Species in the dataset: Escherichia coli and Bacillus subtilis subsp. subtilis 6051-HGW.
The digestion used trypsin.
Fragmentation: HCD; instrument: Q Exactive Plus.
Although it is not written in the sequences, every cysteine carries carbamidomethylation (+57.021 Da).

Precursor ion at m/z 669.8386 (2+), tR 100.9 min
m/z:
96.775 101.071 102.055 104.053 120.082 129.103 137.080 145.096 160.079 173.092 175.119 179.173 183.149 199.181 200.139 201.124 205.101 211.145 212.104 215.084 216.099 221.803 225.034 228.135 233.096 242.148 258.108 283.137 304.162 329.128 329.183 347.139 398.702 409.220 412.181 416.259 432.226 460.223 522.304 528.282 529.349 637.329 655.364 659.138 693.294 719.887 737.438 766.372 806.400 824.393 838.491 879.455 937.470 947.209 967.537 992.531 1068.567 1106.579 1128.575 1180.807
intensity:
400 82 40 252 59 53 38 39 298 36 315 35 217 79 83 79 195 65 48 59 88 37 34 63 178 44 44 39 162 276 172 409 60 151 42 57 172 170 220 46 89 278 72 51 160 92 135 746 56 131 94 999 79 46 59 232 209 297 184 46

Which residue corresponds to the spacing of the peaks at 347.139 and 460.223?
Spacing 113.084 -> leucine or isoleucine (L/I), residue mass 113.084.

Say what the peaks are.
{"y1": 175.119, "y3": 409.220, "y4": 522.304, "y5": 637.329, "y6": 766.372, "y7": 879.455, "y8": 992.531, "y9": 1106.579, "b2": 233.096, "b3": 347.139, "b4": 460.223, "b2-H2O": 215.084, "b3-H2O": 329.128, "a2": 205.101, "a4": 432.226, "internal NL-CO": 200.139, "internal LS": 201.124, "internal TN": 216.099, "internal NL": 228.135, "internal TNL": 329.183, "immonium E": 102.055, "immonium M": 104.053, "immonium F": 120.082}

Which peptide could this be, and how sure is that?
MTNLLEDLSFR, probability 99%

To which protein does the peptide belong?
Tyrosine--tRNA ligase 1 (tyrS1, P22326, Bacillus subtilis), residues 1 to 11.